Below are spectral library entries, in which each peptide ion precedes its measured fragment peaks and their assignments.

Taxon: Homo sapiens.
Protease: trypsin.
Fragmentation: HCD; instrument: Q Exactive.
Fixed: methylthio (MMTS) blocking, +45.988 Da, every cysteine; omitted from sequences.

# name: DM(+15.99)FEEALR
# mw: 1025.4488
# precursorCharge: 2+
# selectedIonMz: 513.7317
     mass  Relative assignment
=============================
   72.081        35
   84.045         8 imm(E-H2O)
   84.081        25
   86.097       100  imm(L/I)
  101.071         8
  110.071        31
  120.081        13    imm(F)
  129.102        38
  130.086        16
  136.076        18
  143.118         8
  147.076         8
  147.113        28
  171.076         9
  171.113         8
  175.087         8
  175.119        24        y1
  182.045        29
  186.124        12
  199.071        11  b2-CH4SO
  204.134        64
  207.112         7
  228.134        14
  235.107        15
  244.108        39
  263.069        15        b2
  303.202        30
  313.222         9
  339.705         7
  416.286        11
  428.261        13
  488.281         8        y4
  565.238         7
  573.334        13
  583.252         8
  617.324        12        y5
  678.409        12
  685.397        18
  701.393         7
  764.391        23        y6
Chance of being right: 0.99